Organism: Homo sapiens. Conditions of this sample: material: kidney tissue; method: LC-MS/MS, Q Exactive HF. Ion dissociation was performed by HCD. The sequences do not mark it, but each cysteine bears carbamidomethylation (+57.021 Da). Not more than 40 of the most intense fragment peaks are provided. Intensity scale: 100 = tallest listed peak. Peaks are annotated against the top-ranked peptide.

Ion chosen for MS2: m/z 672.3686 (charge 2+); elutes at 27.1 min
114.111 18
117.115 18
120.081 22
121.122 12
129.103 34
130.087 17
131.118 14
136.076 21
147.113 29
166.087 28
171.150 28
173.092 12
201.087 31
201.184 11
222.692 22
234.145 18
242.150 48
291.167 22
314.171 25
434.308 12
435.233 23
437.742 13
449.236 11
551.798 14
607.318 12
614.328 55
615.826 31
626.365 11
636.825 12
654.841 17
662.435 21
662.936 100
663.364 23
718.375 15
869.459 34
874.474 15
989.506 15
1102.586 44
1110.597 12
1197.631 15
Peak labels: [(147.11, "y(1)"), (234.15, "y(2)"), (291.17, "y(3)"), (449.24, "y(5)"), (718.38, "y(8)"), (874.47, "y(9)"), (437.74, "y(9)^2+"), (989.51, "y(10)"), (1102.59, "y(11)"), (551.80, "y(11)^2+"), (615.83, "y(12)^2+"), (242.15, "b(2)"), (626.37, "b(5)"), (1110.60, "b(11)"), (1197.63, "b(12)"), (129.10, "y(1)-H2O"), (130.09, "y(1)-NH3"), (607.32, "y(12)-NH3^2+"), (663.36, "precursor-H2O^2+")]
Rank 1: IQIDRPATGTGSK, probability 99%
Monoisotopic mass: 1342.7205 Da | Mass error: +1.6 ppm | Source protein: RuvB-like 2 (RUVBL2, Q9Y230) | Position in protein: 145-157 | Taxon: Homo sapiens | Observed mass: 1342.723 Da | Order not shown by the fragments: P6-T8, G9-T10